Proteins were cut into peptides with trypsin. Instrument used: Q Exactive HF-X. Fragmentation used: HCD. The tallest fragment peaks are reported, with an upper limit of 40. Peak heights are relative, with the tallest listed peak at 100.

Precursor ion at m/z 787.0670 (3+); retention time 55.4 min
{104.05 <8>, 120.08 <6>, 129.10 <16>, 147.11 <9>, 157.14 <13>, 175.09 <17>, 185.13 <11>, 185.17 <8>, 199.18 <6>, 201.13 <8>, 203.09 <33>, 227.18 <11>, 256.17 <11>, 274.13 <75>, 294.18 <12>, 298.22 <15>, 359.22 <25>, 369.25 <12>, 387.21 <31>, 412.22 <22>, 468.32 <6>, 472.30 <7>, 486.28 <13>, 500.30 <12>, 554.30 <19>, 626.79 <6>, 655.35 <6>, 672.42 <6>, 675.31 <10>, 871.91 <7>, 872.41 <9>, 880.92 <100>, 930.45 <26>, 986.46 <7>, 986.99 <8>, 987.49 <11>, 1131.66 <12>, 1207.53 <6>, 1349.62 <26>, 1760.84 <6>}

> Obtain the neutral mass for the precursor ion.
Applying (m/z − 1.00728) × 3 yields 2358.179 Da.

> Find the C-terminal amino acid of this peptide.
Lysine, i.e. K.

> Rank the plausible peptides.
MAAILVPSLNPHESDETPYFK
Confidence: 0.99

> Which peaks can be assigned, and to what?
- 147.11: y1
- 294.18: y2
- 554.30: y4
- 655.35: y5
- 986.46: y8
- 626.79: y10++
- 1349.62: y11
- 675.31: y11++
- 1760.84: y15
- 880.92: y15++
- 930.45: y16++
- 986.99: y17++
- 203.09: b2
- 274.13: b3
- 387.21: b4
- 500.30: b5
- 129.10: y1-H2O
- 871.91: y15-H2O++
- 872.41: y15-NH3++
- 175.09: a2
- 359.22: a4
- 472.30: a5
- 157.14: internal AI-CO
- 185.13: internal AI
- 199.18: internal IL-CO
- 201.13: internal SL
- 227.18: internal IL
- 256.17: internal AAI
- 298.22: internal AIL
- 369.25: internal AAIL
- 412.22: internal PSLN
- 104.05: imm(M)
- 120.08: imm(F)
- 987.49: y17++ isotope

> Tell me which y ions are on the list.
y1, y2, y4, y5, y8, y10, y11, y15, y16 and y17.

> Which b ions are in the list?
b2, b3, b4 and b5.

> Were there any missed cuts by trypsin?
Zero.

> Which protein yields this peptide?
Peptide deformylase (def, A0AB35FWN7, Leuconostoc gelidum), residues 75 to 95.